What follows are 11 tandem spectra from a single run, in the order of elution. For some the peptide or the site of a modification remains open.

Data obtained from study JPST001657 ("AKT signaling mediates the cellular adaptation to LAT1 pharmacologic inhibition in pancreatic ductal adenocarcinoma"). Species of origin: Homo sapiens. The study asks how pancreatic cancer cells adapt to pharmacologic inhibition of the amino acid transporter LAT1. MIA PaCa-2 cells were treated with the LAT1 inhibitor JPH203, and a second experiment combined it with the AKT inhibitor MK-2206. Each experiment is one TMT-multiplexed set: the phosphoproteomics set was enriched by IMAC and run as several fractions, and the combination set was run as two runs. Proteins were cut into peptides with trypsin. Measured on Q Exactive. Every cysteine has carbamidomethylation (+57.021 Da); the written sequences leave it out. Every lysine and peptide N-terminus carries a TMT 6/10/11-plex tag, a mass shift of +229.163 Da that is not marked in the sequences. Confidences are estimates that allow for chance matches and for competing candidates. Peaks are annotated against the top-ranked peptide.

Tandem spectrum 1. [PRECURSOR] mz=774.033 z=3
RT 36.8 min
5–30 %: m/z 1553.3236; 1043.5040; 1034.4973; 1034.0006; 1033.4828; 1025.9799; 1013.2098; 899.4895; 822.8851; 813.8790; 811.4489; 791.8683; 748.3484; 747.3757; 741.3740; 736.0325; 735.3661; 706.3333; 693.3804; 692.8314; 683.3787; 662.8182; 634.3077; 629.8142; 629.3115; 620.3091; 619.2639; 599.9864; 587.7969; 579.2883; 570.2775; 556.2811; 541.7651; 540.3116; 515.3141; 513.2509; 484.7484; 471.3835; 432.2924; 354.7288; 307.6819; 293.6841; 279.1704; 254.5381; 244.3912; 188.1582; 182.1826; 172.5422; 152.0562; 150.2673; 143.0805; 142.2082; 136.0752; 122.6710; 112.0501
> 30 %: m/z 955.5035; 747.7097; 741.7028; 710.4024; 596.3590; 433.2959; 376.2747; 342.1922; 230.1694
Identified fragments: 376.2747 [y1 +K]; 433.2959 [y2 +G]; 596.3590 [y3 +Y]; 710.4024 [y4 +N]; 811.4489 [y5 +T]; 955.5035 [y7 +GS]; 279.1704 [b3^2 +GNR]; 307.6819 [b4^2 +G]; 619.2639 [b13^2]; 693.3804 [y4-NH3]; 540.3116 [b3-NH3]; 683.3787 [b5-H3PO4]; 342.1922 [b5-H3PO4^2]; 484.7484 [b10-H3PO4^2]; 513.2509 [b11-H3PO4^2]; 541.7651 [b12-H3PO4^2]; 570.2775 [b13-H3PO4^2]; 634.3077 [b14-H3PO4^2]; 662.8182 [b15-H3PO4^2]; 706.3333 [b16-H3PO4^2]; 813.8790 [b18-H3PO4^2]; 741.3740 [prec-H3PO4^3]; 136.0752 [immonium Y]; 230.1694 [intact tag]
Ranking:
* GNRGS[+79.9663]GGGGGGGGQGSTNYGK: 99%

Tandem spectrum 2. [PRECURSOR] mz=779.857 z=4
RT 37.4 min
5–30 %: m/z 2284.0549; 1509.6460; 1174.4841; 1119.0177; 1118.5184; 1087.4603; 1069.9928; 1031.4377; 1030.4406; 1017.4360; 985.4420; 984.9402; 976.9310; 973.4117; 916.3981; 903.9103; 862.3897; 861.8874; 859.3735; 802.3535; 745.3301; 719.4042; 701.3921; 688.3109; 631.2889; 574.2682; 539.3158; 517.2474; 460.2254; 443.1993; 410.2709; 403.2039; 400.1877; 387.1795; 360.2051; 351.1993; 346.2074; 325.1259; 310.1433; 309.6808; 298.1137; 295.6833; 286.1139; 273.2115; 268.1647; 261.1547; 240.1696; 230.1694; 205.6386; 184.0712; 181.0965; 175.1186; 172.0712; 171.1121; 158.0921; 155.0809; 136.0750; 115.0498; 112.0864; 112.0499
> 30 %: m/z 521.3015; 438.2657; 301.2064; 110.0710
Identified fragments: 175.1186 [y1 +R]; 403.2039 [y5]; 460.2254 [y6 +G]; 517.2474 [y7 +G]; 574.2682 [y8 +G]; 631.2889 [y9 +G]; 688.3109 [y10 +G]; 745.3301 [y11 +G]; 802.3535 [y12 +G]; 859.3735 [y13 +G]; 916.3981 [y14 +G]; 973.4117 [y15 +G]; 1030.4406 [y16 +G]; 1087.4603 [y17 +G]; 1174.4841 [y18 +S]; 1509.6460 [y21 +PTH]; 861.8874 [y23^2 +GR]; 301.2064 [b1 +A]; 438.2657 [b2 +H]; 310.1433 [b3^2 +T[+79.9663]]; 158.0921 [y1-NH3]; 443.1993 [y6-NH3]; 521.3015 [b3-H3PO4]; 261.1547 [b3-H3PO4^2]; 309.6808 [b4-H3PO4^2]; 719.4042 [b5-H3PO4]; 360.2051 [b5-H3PO4^2]; 400.1877 [b5-H2O^2]; 273.2115 [a1]; 410.2709 [a2]; 115.0498 [int(GG)]; 155.0809 [int(PG)]; 171.1121 [int(GI)]; 172.0712 [int(GGG)]; 268.1647 [int(PGI)]; 110.0710 [immonium H]; 112.0864 [immonium R-NH3]; 136.0750 [immonium Y]; 230.1694 [intact tag]; 862.3897 [y23^2 iso1]; 1031.4377 [y16 iso1]
Ranking:
* AHT[+79.9663]PTPGIYM[+15.9949]GRPTHSGGGGGGGGGGGGGGGGR: 75%
* AHTPT[+79.9663]PGIYM[+15.9949]GRPTHSGGGGGGGGGGGGGGGGR: 20%

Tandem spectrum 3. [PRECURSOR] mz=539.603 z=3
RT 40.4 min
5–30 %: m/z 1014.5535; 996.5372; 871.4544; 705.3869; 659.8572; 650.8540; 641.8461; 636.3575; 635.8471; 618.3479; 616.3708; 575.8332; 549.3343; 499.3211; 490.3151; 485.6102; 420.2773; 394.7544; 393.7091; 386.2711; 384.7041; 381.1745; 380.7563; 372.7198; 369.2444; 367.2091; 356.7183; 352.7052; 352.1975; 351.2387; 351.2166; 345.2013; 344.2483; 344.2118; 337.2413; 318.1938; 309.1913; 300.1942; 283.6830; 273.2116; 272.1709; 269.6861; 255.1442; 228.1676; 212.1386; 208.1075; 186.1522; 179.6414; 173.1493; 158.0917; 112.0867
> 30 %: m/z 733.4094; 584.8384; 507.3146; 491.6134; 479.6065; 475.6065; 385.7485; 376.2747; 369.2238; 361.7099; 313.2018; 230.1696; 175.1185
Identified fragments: 376.2747 [y1 +K]; 507.3146 [y2 +M]; 636.3575 [y3 +E]; 733.4094 [y4 +P]; 367.2091 [y4^2]; 386.2711 [b1 +R]; 618.3479 [y3-H2O]; 393.7091 [b5-H3PO4^2]; 112.0867 [immonium R-NH3]; 230.1696 [intact tag]
Ranking:
* RPM[+15.9949]SS[+79.9663]PEMK: 80%
* RPM[+15.9949]S[+79.9663]SPEMK: 20%

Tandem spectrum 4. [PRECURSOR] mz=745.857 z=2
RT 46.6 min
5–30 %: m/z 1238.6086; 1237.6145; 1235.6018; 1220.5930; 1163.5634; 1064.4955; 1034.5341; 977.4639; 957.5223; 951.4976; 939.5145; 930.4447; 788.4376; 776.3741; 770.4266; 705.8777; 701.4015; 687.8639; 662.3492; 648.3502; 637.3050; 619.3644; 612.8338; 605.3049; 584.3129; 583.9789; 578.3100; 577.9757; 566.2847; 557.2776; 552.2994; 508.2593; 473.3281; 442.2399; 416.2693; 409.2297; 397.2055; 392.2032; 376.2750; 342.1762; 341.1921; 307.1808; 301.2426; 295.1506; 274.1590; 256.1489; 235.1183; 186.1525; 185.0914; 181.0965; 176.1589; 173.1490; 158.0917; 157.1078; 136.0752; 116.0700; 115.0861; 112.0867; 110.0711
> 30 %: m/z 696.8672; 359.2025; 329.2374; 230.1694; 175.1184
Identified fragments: 175.1184 [y1 +R]; 359.2025 [y3 +PS]; 329.2374 [b1 +V]; 416.2693 [b2 +S]; 701.4015 [b5 +PST]; 788.4376 [b6 +S]; 951.4976 [b7 +Y]; 157.1078 [y1-H2O]; 158.0917 [y1-NH3]; 341.1921 [y3-H2O]; 342.1762 [y3-NH3]; 442.2399 [y4-H3PO4]; 605.3049 [y5-H3PO4]; 977.4639 [y9-H3PO4]; 1064.4955 [y10-H3PO4]; 770.4266 [b6-H2O]; 1034.5341 [b8-H3PO4]; 301.2426 [a1]; 696.8672 [prec-H3PO4^2]; 185.0914 [int(SP)]; 112.0867 [immonium R-NH3]; 136.0752 [immonium Y]; 230.1694 [intact tag]
Ranking:
* VSPSTSYT[+79.9663]PSR: 99%

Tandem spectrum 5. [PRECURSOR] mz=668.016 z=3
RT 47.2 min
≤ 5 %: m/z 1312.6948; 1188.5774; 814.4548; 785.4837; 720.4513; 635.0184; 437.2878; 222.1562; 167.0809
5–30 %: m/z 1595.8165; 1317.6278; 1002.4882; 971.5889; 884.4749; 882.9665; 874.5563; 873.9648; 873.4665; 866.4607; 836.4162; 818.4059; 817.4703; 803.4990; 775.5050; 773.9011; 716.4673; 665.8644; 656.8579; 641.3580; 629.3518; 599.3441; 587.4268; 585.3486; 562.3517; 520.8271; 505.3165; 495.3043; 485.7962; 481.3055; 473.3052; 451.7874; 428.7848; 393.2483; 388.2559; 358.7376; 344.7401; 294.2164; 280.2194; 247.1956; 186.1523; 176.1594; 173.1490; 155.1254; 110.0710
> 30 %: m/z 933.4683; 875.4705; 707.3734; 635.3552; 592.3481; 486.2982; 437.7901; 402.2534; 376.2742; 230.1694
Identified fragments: 376.2742 [y1 +K]; 505.3165 [y2 +E]; 592.3481 [y3 +S]; 707.3734 [y4 +D]; 836.4162 [y5 +E]; 933.4683 [y6 +P]; 587.4268 [b1 +K]; 294.2164 [b1^2]; 716.4673 [b2 +E]; 358.7376 [b2^2]; 803.4990 [b3 +S]; 402.2534 [b3^2]; 451.7874 [b4^2 +V]; 818.4059 [y5-H2O]; 1002.4882 [y7-H3PO4]; 1317.6278 [y10-H3PO4]; 785.4837 [b3-H2O]; 393.2483 [b3-H2O^2]; 971.5889 [b5-H3PO4]; 486.2982 [b5-H3PO4^2]; 599.3441 [b7-H3PO4^2]; 656.8579 [b8-H3PO4^2]; 775.5050 [a3]; 635.3552 [prec-H3PO4^3]; 230.1694 [intact tag]
Ranking:
* KESVS[+79.9663]PEDSEK: 99%

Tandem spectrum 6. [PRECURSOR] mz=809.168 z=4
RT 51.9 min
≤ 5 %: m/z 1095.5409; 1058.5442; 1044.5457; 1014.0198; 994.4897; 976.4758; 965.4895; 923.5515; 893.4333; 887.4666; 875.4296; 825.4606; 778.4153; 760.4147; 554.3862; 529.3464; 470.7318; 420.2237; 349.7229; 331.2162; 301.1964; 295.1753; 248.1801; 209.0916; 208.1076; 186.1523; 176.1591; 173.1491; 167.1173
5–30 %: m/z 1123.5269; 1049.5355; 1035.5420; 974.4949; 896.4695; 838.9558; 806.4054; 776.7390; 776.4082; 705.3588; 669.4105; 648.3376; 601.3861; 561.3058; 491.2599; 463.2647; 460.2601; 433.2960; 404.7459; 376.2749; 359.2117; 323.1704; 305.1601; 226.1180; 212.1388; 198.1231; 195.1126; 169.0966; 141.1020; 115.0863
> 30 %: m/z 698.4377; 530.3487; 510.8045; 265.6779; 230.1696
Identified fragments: 376.2749 [y1 +K]; 433.2960 [y2 +G]; 530.3487 [y3 +P]; 265.6779 [y3^2]; 601.3861 [y4 +A]; 301.1964 [y4^2]; 698.4377 [y5 +P]; 349.7229 [y5^2]; 923.5515 [y7 +PQ]; 510.8045 [y8^2 +P]; 359.2117 [b1 +E]; 460.2601 [b2 +T]; 561.3058 [b3 +T]; 648.3376 [b4 +S]; 705.3588 [b5 +G]; 806.4054 [b6 +T]; 893.4333 [b7 +S]; 994.4897 [b8 +T]; 1123.5269 [b9 +E]; 838.9558 [b12^2 +PVK]; 875.4296 [b7-H2O]; 976.4758 [b8-H2O]; 887.4666 [b13-NH3^2]; 331.2162 [a1]; 778.4153 [a6]; 1095.5409 [a9]; 141.1020 [int(PA-CO)]; 167.1173 [int(PP-CO)]; 169.0966 [int(PA)]; 195.1126 [int(PP)]; 198.1231 [int(PQ-CO)]; 226.1180 [int(PQ)]; 323.1704 [int(PPQ)]; 420.2237 [int(PPQP)]; 491.2599 [int(PAPPQ)]; 554.3862 [int(PVK)]; 230.1696 [intact tag]
Ranking:
* ETTSGTSTEPVKNS[+79.9663]SPAPPQPAPGK with an M+1 precursor: 90%

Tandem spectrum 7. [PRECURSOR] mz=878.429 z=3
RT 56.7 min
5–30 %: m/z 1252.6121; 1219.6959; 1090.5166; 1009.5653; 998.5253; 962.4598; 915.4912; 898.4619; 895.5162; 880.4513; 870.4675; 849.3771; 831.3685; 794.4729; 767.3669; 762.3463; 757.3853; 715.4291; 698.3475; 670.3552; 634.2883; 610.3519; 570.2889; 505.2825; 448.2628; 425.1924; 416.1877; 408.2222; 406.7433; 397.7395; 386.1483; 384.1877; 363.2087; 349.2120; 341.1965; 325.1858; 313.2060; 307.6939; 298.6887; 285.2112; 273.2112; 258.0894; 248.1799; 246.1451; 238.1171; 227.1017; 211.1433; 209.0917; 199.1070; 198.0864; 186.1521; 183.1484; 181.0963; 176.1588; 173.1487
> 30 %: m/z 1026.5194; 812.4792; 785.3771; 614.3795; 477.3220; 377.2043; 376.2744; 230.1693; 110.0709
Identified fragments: 376.2744 [y1 +K]; 477.3220 [y2 +T]; 614.3795 [y3 +H]; 307.6939 [y3^2]; 715.4291 [y4 +T]; 812.4792 [y5 +P]; 406.7433 [y5^2]; 377.2043 [b1 +M[+15.9949]]; 634.2883 [b3 +PC]; 762.3463 [b4 +Q]; 849.3771 [b5 +S]; 962.4598 [b6 +L]; 1090.5166 [b7 +Q]; 298.6887 [y3-H2O^2]; 794.4729 [y5-H2O]; 397.7395 [y5-H2O^2]; 895.5162 [y6-H3PO4]; 448.2628 [y6-H3PO4^2]; 1009.5653 [y7-H3PO4]; 505.2825 [y7-H3PO4^2]; 1219.6959 [y9-H3PO4]; 610.3519 [y9-H3PO4^2]; 570.2889 [b3-CH4SO]; 698.3475 [b4-CH4SO]; 785.3771 [b5-CH4SO]; 831.3685 [b5-H2O]; 898.4619 [b6-CH4SO]; 1026.5194 [b7-CH4SO]; 1252.6121 [b9-CH4SO]; 349.2120 [a1]; 181.0963 [int(PT-H2O)]; 183.1484 [int(PI-CO)]; 199.1070 [int(PT)]; 209.0917 [int(PE-H2O)]; 211.1433 [int(PI)]; 227.1017 [int(PE)]; 258.0894 [int(PC)]; 325.1858 [int(PIN)]; 386.1483 [int(PCQ)]; 110.0709 [immonium H]; 230.1693 [intact tag]
Ranking:
* M[+15.9949]PCQSLQPEPINT[+79.9663]PTHTK: 90%

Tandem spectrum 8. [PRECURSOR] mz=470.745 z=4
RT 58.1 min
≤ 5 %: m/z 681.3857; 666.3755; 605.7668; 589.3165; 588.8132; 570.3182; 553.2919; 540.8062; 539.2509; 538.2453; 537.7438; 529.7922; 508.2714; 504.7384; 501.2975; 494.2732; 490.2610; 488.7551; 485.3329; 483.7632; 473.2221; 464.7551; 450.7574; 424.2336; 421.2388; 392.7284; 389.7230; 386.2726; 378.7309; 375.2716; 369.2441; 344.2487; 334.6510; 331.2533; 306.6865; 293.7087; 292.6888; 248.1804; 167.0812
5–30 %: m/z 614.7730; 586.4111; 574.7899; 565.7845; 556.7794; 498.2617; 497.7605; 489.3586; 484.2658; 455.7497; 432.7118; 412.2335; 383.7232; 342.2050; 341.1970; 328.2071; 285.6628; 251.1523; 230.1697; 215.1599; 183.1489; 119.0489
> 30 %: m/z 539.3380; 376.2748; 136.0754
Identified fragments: 376.2748 [y1 +K]; 539.3380 [y2 +Y]; 386.2726 [b1 +R]; 501.2975 [b2 +D]; 251.1523 [b2^2]; 334.6510 [b3^2 +S[+79.9663]]; 614.7730 [b9^2]; 484.2658 [b2-NH3]; 570.3182 [b3-H3PO4]; 285.6628 [b3-H3PO4^2]; 342.2050 [b4-H3PO4^2]; 392.7284 [b5-H3PO4^2]; 432.7118 [b5-H2O^2]; 421.2388 [b6-H3PO4^2]; 464.7551 [b7-H3PO4^2]; 504.7384 [b7-H2O^2]; 508.2714 [b8-H3PO4^2]; 565.7845 [b9-H3PO4^2]; 605.7668 [b9-H2O^2]; 136.0754 [immonium Y]; 230.1697 [intact tag]
Ranking:
* RDS[+79.9663]LTGSSDLYK: 99%

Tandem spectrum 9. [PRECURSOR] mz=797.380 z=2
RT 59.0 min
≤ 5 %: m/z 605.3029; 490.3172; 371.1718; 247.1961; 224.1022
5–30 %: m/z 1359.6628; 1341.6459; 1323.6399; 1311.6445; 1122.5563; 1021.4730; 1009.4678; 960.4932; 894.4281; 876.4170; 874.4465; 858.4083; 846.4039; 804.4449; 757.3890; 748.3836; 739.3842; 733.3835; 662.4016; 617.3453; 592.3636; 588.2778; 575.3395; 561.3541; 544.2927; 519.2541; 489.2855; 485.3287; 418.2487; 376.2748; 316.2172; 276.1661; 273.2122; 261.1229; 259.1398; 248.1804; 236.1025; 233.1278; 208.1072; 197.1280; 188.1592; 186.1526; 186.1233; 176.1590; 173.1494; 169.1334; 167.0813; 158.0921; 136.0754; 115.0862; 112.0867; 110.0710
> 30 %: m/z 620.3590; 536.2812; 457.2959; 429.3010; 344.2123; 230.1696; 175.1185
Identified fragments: 175.1185 [y1 +R]; 276.1661 [y2 +T]; 536.2812 [y4 +PY]; 344.2123 [b1 +N]; 457.2959 [b2 +L]; 620.3590 [b3 +Y]; 804.4449 [b5 +PS]; 158.0921 [y1-NH3]; 259.1398 [y2-NH3]; 519.2541 [y4-NH3]; 605.3029 [y5-H3PO4]; 876.4170 [y8-H3PO4]; 874.4465 [b6-NH3]; 960.4932 [b7-H3PO4]; 316.2172 [a1]; 429.3010 [a2]; 592.3636 [a3]; 748.3836 [prec-H3PO4^2]; 233.1278 [int(YP-CO)]; 261.1229 [int(YP)]; 112.0867 [immonium R-NH3]; 136.0754 [immonium Y]; 230.1696 [intact tag]
Ranking:
* NLYPSSS[+79.9663]PYTR: 98%

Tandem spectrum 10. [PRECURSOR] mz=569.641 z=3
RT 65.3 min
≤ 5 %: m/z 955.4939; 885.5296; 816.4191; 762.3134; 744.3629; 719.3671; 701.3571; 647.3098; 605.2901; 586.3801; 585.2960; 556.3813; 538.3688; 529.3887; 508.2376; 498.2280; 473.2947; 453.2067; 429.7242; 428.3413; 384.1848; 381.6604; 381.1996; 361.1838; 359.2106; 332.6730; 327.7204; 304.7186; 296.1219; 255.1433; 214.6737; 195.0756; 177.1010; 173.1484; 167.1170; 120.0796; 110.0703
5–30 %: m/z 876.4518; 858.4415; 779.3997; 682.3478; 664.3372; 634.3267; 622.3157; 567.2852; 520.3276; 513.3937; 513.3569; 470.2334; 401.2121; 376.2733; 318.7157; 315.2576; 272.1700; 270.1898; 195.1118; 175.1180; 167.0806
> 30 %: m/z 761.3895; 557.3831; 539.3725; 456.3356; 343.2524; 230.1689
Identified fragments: 175.1180 [y1 +R]; 401.2121 [y3 +PE]; 762.3134 [y6 +PPS[+79.9663]]; 381.6604 [y6^2]; 343.2524 [b1 +L]; 456.3356 [b2 +I]; 557.3831 [b3 +T]; 384.1848 [y3-NH3]; 470.2334 [y4-H3PO4]; 567.2852 [y5-H3PO4]; 664.3372 [y6-H3PO4]; 332.6730 [y6-H3PO4^2]; 761.3895 [y7-H3PO4]; 381.1996 [y7-H3PO4^2]; 858.4415 [y8-H3PO4]; 429.7242 [y8-H3PO4^2]; 955.4939 [y9-H3PO4]; 539.3725 [b3-H2O]; 315.2576 [a1]; 428.3413 [a2]; 529.3887 [a3]; 167.1170 [int(PP-CO)]; 195.1118 [int(PP)]; 230.1689 [intact tag]
Ranking:
* LITPPPPPPS[+79.9663]PER: 99%

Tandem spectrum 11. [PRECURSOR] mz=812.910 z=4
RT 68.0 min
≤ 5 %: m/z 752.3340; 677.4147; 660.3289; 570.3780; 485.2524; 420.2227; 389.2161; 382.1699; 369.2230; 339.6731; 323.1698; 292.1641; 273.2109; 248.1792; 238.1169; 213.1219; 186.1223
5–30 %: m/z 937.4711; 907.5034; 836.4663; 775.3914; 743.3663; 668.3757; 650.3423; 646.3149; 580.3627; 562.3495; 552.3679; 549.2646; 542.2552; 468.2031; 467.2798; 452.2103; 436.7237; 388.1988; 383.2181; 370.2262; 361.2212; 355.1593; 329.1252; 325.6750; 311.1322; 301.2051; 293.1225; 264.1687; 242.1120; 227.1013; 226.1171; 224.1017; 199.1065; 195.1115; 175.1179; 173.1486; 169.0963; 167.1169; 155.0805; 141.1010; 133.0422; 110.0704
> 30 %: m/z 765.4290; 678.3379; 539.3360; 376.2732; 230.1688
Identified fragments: 376.2732 [y1 +K]; 539.3360 [y2 +Y]; 668.3757 [y3 +E]; 765.4290 [y4 +P]; 383.2181 [y4^2]; 836.4663 [y5 +A]; 907.5034 [y6 +A]; 301.2051 [b1 +A]; 468.2031 [b2 +S[+79.9663]]; 678.3379 [b4 +PL]; 775.3914 [b5 +P]; 370.2262 [b2-H3PO4]; 467.2798 [b3-H3PO4]; 580.3627 [b4-H3PO4]; 660.3289 [b4-H2O]; 677.4147 [b5-H3PO4]; 273.2109 [a1]; 650.3423 [a4]; 141.1010 [int(PA-CO)]; 155.0805 [int(PG)]; 167.1169 [int(PP-CO)]; 169.0963 [int(PA)]; 195.1115 [int(PP)]; 199.1065 [int(EP-CO)]; 224.1017 [int(PGS-H2O)]; 226.1171 [int(PGA)]; 227.1013 [int(EP)]; 242.1120 [int(PGS)]; 292.1641 [int(PPP)]; 323.1698 [int(PPGA)]; 329.1252 [int(PAC)]; 355.1593 [int(PGAE)]; 389.2161 [int(PPPP)]; 420.2227 [int(PPPGA)]; 452.2103 [int(PPGAE)]; 549.2646 [int(PPPGAE)]; 133.0422 [immonium C(cam)]; 230.1688 [intact tag]
Ranking:
* AS[+79.9663]PLPPPPPPPGAEPACPGSSAAAPEYK: 90%